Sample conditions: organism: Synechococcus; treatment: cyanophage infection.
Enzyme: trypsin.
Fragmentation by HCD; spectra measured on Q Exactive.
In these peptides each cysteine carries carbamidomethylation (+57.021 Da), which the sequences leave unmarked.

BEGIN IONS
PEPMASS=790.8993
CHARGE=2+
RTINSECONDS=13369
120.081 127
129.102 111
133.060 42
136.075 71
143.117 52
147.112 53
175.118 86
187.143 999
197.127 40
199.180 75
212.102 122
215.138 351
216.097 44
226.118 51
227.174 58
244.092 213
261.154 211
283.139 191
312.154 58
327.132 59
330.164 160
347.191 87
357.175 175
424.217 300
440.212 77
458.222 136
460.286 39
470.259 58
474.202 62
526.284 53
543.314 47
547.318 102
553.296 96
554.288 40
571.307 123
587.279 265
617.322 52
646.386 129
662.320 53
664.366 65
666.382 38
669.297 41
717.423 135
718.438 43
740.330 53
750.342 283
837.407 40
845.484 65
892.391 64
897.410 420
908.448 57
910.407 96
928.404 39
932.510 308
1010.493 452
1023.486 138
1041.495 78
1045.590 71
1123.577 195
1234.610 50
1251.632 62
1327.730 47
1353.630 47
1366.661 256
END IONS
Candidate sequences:
* TLDQLLFYYYNK	very strong
Modified residues: none
Molecular formula: C77H109N15O21
Theoretical neutral mass: 1579.7922 Da
Order not fixed by the main ion series: T1-L2
Fragment assignments: 187.143 -> a2 | 1010.493 -> y7 | 897.410 -> y6 | 215.138 -> b2 | 424.217 -> y3 | 750.342 -> y5 | 587.279 -> y4 | 1366.661 -> y10 | 244.092 -> DQ internal | 261.154 -> y2 | 1123.577 -> y8 | 357.175 -> LDQ internal | 330.164 -> b3 | 458.222 -> b4 | 120.081 -> immonium F | 571.307 -> b5 | 129.102 -> y1-18 | 553.296 -> b5-18 | 440.212 -> b4-18 | 199.180 -> LL-28 internal | 136.075 -> immonium Y | 1251.632 -> y9 | 474.202 -> FYY internal | 327.132 -> YY internal | 470.259 -> LDQL internal | 312.154 -> b3-18 | 227.174 -> LL internal | 147.112 -> y1 | 1234.610 -> y9-17 | 543.314 -> a5 | 216.097 -> DQ-28 internal | 197.127 -> b2-18 | 666.382 -> b6-18